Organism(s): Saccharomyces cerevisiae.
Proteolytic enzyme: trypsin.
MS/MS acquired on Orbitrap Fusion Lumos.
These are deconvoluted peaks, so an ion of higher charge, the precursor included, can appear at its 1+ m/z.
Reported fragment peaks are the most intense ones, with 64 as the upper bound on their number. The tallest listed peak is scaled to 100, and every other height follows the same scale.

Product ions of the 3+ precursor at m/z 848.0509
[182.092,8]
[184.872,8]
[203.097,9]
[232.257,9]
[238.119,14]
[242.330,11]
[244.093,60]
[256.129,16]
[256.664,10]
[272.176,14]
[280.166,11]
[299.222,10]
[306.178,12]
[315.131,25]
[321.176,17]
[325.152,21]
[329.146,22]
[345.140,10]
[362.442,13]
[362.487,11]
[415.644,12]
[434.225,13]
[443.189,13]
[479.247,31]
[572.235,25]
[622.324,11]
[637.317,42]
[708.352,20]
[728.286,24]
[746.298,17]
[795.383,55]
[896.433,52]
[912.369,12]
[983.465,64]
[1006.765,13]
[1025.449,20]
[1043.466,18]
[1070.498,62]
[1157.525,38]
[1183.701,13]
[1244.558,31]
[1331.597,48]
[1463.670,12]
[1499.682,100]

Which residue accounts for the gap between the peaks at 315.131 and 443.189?
It works out to 128.058, which fits glutamine (Q) (residue mass 128.059).

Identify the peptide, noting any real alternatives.
NEAQESSPSLPASSSSSTSASASASSK
Certainty: 0.99
Next best: none close

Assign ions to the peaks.
  1499.682 y17
  983.465 y11
  1070.498 y12
  244.093 b2
  795.383 y9
  896.433 y10
  1331.597 y15
  637.317 y7
  1157.525 y13
  479.247 y5
  1244.558 y14
  315.131 b3
  572.235 b5
  728.286 b7-18
  329.146 int(EAQ)
  708.352 y8
  1025.449 b10-18
  1043.466 b10
  746.298 b7
  321.176 y3
  256.129 int(PAS)
  238.119 int(PAS-18)
  443.189 b4
  912.369 b9-18
  345.140 int(QES)

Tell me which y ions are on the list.
y3, y5, y7, y8, y9, y10, y11, y12, y13, y14, y15 and y17.

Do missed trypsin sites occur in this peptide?
Zero missed sites.

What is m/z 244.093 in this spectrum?
m/z 244.093 is assigned as b2, that is, the first 2 residues (NE), charge 1+.